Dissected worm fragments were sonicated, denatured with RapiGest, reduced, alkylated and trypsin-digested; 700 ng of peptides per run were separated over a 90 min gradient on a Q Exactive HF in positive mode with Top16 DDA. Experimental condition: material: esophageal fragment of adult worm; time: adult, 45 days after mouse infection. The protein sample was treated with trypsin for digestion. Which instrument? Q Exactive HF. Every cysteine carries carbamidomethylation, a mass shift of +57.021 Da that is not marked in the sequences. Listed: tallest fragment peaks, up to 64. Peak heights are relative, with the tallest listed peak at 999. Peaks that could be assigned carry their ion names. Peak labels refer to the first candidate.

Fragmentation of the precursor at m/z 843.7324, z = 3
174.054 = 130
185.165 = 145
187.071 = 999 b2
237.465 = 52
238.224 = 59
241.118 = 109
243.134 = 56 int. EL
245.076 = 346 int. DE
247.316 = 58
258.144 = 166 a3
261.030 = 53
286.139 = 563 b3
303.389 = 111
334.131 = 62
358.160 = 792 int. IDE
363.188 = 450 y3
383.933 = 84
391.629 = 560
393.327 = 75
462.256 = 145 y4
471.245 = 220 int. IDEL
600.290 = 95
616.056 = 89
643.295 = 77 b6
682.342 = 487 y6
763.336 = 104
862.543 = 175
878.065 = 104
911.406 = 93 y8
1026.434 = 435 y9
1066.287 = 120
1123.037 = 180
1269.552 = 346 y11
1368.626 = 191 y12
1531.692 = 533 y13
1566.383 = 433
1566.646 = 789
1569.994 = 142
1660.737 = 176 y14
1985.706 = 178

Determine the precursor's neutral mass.
2528.175 Da, found by subtracting 1.00728 from the m/z and multiplying the difference by 3.

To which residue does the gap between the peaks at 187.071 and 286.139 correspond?
Difference 99.068, in line with valine (V) (residue mass 99.068).

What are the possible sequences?
DAVIDELLEYVDKDNDGYVSEK
Match confidence: high
Competing matches: none

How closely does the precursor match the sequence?
Against the calculated m/z of 843.7341, the error is -2.1 ppm.

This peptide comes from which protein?
Reticulocalbin-3 (A0A3Q0KPD3), residues 191 to 212.